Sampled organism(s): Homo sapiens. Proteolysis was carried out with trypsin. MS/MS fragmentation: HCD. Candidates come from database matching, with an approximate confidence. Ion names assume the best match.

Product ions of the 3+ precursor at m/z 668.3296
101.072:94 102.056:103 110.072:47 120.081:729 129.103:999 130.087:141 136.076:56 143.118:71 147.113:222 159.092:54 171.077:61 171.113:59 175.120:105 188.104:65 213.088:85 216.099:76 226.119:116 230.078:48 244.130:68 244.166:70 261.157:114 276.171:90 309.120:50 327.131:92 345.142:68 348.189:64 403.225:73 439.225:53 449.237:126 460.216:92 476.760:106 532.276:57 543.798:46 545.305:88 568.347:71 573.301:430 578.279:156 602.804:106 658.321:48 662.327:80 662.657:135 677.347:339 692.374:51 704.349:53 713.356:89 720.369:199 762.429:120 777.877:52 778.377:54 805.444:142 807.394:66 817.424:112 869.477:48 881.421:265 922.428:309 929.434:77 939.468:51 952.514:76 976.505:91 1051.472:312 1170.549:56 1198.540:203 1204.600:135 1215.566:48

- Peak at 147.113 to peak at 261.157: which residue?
  The distance between the peaks is 114.044, which fits the residue mass of asparagine (N), 114.043.

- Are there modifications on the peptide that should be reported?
  Negative.

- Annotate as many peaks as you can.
  147.113: y1 +K
261.157: y2 +N
348.189: y3 +S
449.237: y4 +T
578.279: y5 +E
677.347: y6 +V
805.444: y7 +K
403.225: y7++
952.514: y8 +F
476.760: y8++
460.216: b4
573.301: b5 +L
720.369: b6 +F
807.394: b7 +S
922.428: b8 +D
1051.472: b9 +E
1198.540: b10 +F
713.356: b12++ +KV
777.877: b13++ +E
129.103: y1-H2O
130.087: y1-NH3
244.130: y2-NH3
532.276: y9-H2O++
704.349: b12-H2O++
545.305: a5
692.374: a6
1170.549: a10
662.327: p-H2O+++
662.657: p-NH3+++
276.171: int. FK
102.056: immonium E
120.081: immonium F
778.377: b13++ isotope

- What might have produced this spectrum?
  * RDTSLFSDEFKVETSNK (high)

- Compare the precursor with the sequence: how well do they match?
  The calculated value is m/z 668.3287, and the resulting error is +1.3 ppm.

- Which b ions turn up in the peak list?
  b4, b5, b6, b7, b8, b9, b10, b12 and b13.

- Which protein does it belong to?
  Disintegrin and metalloproteinase domain-containing protein 10 (ADAM10, O14672), residues 77 to 93.

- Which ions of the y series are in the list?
  y1, y2, y3, y4, y5, y6, y7 and y8.